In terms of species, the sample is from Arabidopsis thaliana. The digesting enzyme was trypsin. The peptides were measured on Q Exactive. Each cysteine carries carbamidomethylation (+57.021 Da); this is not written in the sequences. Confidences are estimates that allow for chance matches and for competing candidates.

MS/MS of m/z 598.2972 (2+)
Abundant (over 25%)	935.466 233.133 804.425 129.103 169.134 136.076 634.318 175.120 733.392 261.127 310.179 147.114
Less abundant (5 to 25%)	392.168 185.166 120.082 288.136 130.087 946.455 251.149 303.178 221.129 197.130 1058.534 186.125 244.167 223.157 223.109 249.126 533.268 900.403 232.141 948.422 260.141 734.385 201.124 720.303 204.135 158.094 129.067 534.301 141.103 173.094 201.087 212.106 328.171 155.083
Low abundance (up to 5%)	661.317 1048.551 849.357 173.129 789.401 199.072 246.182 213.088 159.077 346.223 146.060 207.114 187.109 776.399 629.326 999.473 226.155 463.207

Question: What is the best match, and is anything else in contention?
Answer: M[Oxidation]IMAVTTEQR
Posterior probability: 0.99

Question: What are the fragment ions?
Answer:
y8	935.47
a2	233.13
y7	804.43
y5	634.32
y1	175.12
y6	733.39
b2	261.13
b3	392.17
y2	303.18
b2-CH4SO	197.13
y4	533.27
internal VT	201.12
y1-NH3	158.09
b3-CH4SO	328.17
y9	1048.55
internal VT-CO	173.13
b4	463.21

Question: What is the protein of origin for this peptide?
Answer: Pyruvate, phosphate dikinase 1, chloroplastic (PPDK, O23404), residues 668 to 677; the same sequence is also encoded elsewhere (other genes: 3).

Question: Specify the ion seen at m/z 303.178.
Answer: The peak at m/z 303.178 belongs to y2, i.e. the last 2 residues (QR), charge 1+.

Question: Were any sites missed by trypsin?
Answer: It has none.